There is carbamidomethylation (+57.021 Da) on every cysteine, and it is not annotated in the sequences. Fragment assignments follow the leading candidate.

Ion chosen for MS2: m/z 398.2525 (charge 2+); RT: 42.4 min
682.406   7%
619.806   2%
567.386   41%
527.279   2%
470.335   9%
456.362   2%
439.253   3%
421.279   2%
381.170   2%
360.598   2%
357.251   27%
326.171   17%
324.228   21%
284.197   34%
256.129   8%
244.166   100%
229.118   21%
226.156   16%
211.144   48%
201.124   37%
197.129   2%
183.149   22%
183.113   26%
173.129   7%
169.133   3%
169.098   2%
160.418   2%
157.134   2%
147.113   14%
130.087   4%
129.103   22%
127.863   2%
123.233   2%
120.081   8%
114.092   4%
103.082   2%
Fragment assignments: 147.113 -> y(1) +K, 244.166 -> y(2) +P, 357.251 -> y(3) +L, 470.335 -> y(4) +L, 567.386 -> y(5) +P, 284.197 -> y(5)²⁺, 229.118 -> b(2) +ID, 326.171 -> b(3) +P, 439.253 -> b(4) +L, 129.103 -> y(1)-H2O, 130.087 -> y(1)-NH3, 226.156 -> y(2)-H2O, 201.124 -> a(2), 183.149 -> internal PL-CO, 211.144 -> internal PL, 324.228 -> internal PLL, 421.279 -> internal PLLP
Best match: IDPLLPK (very strong, 99%)
Precursor mass error: +0.3 ppm | Explained intensity: 83% | Source protein: Large ribosomal subunit protein uL1m (MRPL1, Q9BYD6) | Location: 307-313 | Species: Homo sapiens

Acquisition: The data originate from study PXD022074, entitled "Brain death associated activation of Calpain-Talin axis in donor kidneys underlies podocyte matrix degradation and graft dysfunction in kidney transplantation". Biological source: Homo sapiens. Experimental condition: run type: fraction series; material: kidney cortex biopsy, pooled; fraction: gel slice 17. Enzymatic digestion was performed using trypsin. For these measurements the instrument was Q Exactive HF.